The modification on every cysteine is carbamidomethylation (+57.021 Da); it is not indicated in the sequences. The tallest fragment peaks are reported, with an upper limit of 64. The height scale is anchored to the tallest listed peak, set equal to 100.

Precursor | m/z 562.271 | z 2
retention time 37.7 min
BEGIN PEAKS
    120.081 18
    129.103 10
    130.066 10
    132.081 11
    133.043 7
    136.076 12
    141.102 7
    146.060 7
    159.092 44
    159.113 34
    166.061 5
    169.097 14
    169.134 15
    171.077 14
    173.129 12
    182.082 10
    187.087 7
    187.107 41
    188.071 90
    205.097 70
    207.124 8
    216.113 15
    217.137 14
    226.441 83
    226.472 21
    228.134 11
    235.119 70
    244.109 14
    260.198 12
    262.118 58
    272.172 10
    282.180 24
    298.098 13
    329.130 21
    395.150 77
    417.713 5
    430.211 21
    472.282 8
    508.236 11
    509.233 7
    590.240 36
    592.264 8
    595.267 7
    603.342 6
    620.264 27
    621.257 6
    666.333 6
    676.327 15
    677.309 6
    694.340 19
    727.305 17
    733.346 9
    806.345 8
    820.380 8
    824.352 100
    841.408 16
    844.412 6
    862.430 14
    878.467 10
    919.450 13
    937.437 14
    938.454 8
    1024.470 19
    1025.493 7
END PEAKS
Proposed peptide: VSLM[Oxidation]CEGRR
Estimated confidence: confident, 98%
Modified residues: oxidation on M4; Share of listed intensity explained: 20%; From protein: Synaptotagmin-10 (SYT10, Q6XYQ8); Species: Homo sapiens; Precursor neutral mass: 1122.527 Da
Fragment assignments:
BEGIN PEAKS
    120.081 18 ?
    129.103 10 ?
    130.066 10 ?
    132.081 11 ?
    133.043 7 imm. C(cam)
    136.076 12 ?
    141.102 7 ?
    146.060 7 ?
    159.092 44 ?
    159.113 34 a2
    166.061 5 ?
    169.097 14 b2-H2O
    169.134 15 ?
    171.077 14 ?
    173.129 12 ?
    182.082 10 ?
    187.087 7 ?
    187.107 41 b2
    188.071 90 ?
    205.097 70 ?
    207.124 8 ?
    216.113 15 ?
    217.137 14 ?
    226.441 83 ?
    226.472 21 ?
    228.134 11 ?
    235.119 70 ?
    244.109 14 ?
    260.198 12 ?
    262.118 58 ?
    272.172 10 ?
    282.180 24 b3-H2O
    298.098 13 ?
    329.130 21 ?
    395.150 77 ?
    417.713 5 ?
    430.211 21 ?
    472.282 8 ?
    508.236 11 ?
    509.233 7 ?
    590.240 36 ?
    592.264 8 ?
    595.267 7 ?
    603.342 6 ?
    620.264 27 ?
    621.257 6 ?
    666.333 6 ?
    676.327 15 ?
    677.309 6 ?
    694.340 19 ?
    727.305 17 ?
    733.346 9 ?
    806.345 8 y6-H2O
    820.380 8 ?
    824.352 100 y6
    841.408 16 ?
    844.412 6 ?
    862.430 14 ?
    878.467 10 ?
    919.450 13 ?
    937.437 14 y7
    938.454 8 ?
    1024.470 19 y8
    1025.493 7 ?
END PEAKS

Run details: Organism(s): Homo sapiens. The study develops injectable hydrogels from decellularized human placental extracellular matrix, with and without tannic acid crosslinking, for wound healing. Proteomics was used to characterise the protein content of the decellularized placental matrix; the runs form no compared groups. Recorded for this sample: material: decellularized placental extracellular matrix. Proteins were digested with trypsin. Acquisition instrument: Orbitrap Exploris 480.